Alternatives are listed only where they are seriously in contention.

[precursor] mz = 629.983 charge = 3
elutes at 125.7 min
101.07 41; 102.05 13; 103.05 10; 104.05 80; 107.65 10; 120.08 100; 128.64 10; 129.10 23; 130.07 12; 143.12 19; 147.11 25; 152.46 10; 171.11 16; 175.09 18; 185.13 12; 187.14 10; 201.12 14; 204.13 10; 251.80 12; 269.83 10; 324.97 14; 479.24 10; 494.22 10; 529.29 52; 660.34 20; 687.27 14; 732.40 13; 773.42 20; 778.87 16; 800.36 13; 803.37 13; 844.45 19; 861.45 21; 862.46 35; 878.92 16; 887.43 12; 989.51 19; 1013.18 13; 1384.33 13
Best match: WEDANALMLALMPVEGK - confident, 99%
Modified residues: none | Theoretical neutral mass: 1886.9270 Da | Bonds covered: 8 of 16 | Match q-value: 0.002 | Residues the ladder does not order: W1-A6, M8-L9, P13-E15
Explained peaks:
101.07 41 = ?; 102.05 13 = imm. E; 103.05 10 = ?; 104.05 80 = imm. M; 107.65 10 = ?; 120.08 100 = ?; 128.64 10 = ?; 129.10 23 = y1-18; 130.07 12 = ?; 143.12 19 = ?; 147.11 25 = y1; 152.46 10 = ?; 171.11 16 = ?; 175.09 18 = ?; 185.13 12 = ?; 187.14 10 = ?; 201.12 14 = ?; 204.13 10 = y2; 251.80 12 = ?; 269.83 10 = ?; 324.97 14 = ?; 479.24 10 = ?; 494.22 10 = ?; 529.29 52 = y5; 660.34 20 = y6; 687.27 14 = b6; 732.40 13 = ?; 773.42 20 = y7; 778.87 16 = ?; 800.36 13 = b7; 803.37 13 = ?; 844.45 19 = y8; 861.45 21 = ?; 862.46 35 = ?; 878.92 16 = ?; 887.43 12 = ?; 989.51 19 = ?; 1013.18 13 = ?; 1384.33 13 = ?

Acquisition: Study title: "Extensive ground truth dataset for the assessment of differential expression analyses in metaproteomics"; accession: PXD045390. Protein digestion was performed with trypsin. The mass spectrometer used was Orbitrap Exploris 480, with HCD as the fragmentation method.